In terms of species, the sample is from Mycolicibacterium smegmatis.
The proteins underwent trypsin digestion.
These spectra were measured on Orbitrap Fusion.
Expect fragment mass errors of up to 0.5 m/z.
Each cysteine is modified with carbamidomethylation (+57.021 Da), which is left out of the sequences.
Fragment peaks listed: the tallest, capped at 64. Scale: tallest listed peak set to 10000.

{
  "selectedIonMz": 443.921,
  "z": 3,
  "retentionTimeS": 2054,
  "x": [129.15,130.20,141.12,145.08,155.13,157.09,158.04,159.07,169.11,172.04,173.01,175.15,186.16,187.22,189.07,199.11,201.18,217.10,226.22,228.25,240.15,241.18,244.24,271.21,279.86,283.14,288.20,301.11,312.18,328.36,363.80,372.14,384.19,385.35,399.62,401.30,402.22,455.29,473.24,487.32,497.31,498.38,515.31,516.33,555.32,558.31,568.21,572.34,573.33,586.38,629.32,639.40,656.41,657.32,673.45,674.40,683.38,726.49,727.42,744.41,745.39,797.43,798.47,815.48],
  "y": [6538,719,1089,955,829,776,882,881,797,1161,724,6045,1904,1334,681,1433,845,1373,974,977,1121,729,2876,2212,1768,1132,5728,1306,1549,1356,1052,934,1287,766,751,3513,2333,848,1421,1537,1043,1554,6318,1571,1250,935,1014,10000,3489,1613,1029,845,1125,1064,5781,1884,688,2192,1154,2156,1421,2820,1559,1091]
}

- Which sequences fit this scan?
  {"GKDTIAATGNILR": "confident"}

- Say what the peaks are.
  y1 (175.15) | y2 (288.20) | y3 (401.30) | y5 (572.34) | y6 (673.45) | y7 (744.41) | b2 (186.16) | b3 (301.11) | b6 (586.38) | y1-18 (157.09) | y2-17 (271.21) | y5-17 (555.32) | y6-17 (656.41) | b2-17 (169.11) | b3-18 (283.14) | b7-18 (639.40) | a5 (487.32) | b4-18 or y3-17 (384.19) | b5-18 or y4-18 (497.31) | y4 or b5 (515.31) | y8 or b9 (815.48) | y5 iso1 (573.33) | y6 iso1 (674.40)

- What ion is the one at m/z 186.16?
  Peak at m/z 186.16, assigned b2: the first 2 residues (GK), charge 1+.

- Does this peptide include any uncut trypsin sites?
  1 missed: after K2.

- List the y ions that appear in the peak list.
  y1, y2, y3, y5, y6 and y7.